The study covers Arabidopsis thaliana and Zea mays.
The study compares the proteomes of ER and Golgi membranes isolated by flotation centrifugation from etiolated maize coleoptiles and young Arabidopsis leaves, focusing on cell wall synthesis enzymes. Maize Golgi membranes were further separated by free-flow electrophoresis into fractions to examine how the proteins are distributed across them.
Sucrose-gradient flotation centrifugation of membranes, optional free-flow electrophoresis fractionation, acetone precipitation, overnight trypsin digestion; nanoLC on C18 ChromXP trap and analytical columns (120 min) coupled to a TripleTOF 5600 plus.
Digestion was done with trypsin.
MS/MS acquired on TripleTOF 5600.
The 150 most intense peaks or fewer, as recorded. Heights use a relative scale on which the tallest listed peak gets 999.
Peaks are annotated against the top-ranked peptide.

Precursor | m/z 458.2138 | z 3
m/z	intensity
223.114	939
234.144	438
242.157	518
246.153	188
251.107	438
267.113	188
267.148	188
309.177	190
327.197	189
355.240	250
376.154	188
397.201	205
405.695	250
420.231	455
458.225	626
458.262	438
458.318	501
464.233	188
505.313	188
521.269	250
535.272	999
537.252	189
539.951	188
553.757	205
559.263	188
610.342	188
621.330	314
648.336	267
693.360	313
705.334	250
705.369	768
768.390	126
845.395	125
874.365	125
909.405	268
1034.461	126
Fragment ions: 223.114 -> a2, 234.144 -> y2, 251.107 -> b2, 420.231 -> y3, 458.225 -> p(3+), 464.233 -> b4, 535.272 -> y4, 648.336 -> y5, 705.369 -> y6, 909.405 -> y8
Interpretation: SYVNGM[+15.9949]GIDWSK (secure, 99%)
Mods: oxidation on M6
Elemental formula: C60H89N15O20S
Precursor error: +4.9 ppm
Intensity explained: 47%